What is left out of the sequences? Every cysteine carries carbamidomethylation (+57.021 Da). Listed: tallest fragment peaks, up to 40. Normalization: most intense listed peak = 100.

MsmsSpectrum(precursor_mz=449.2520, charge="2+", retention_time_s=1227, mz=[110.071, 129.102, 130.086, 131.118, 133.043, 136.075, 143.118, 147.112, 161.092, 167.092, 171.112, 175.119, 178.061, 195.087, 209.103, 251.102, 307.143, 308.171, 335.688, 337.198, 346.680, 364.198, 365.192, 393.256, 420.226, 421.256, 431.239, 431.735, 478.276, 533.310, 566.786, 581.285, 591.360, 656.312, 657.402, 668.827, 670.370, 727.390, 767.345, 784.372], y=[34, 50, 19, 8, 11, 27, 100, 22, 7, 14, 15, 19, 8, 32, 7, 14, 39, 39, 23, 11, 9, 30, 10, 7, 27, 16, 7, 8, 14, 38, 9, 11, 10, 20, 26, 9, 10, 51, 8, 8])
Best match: GIGHLLCK - 0.99
Modifications: only the fixed ones | Elemental formula: C39H68N12O10S | Monoisotopic mass: 896.4902 Da | Intensity explained: 74% | Backbone bonds with an ion: 6 of 7 | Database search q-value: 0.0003 | Protein's organism: Homo sapiens | Residues the ladder does not order: G1-I2
Identified fragments: a2 at 143.118, y6 at 727.390, y1-H2O at 129.102, y2 at 307.143, int. IGH at 308.171, y4 at 533.310, H immonium at 110.071, int. GH at 195.087, y6^2+ at 364.198, y3 at 420.226, y5^2+ at 335.688, y1 at 147.112, y1-NH3 at 130.086, int. IGHL at 421.256, b2 at 171.112, b5 at 478.276, int. GH-CO at 167.092, a4 at 337.198, C(cam) immonium at 133.043, y5 at 670.370, b6 at 591.360, b4 at 365.192

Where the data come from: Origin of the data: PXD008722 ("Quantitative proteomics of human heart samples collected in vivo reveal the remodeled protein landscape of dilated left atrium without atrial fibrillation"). The sample was obtained from Homo sapiens. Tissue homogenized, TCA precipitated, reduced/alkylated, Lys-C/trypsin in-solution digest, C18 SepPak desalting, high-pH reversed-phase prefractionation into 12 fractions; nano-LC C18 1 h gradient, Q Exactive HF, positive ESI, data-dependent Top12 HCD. Experimental condition: material: right atrium biopsy; clinical group: mitral valve regurgitation; fraction: 2. The sample was digested using trypsin. Fragmentation was done with HCD.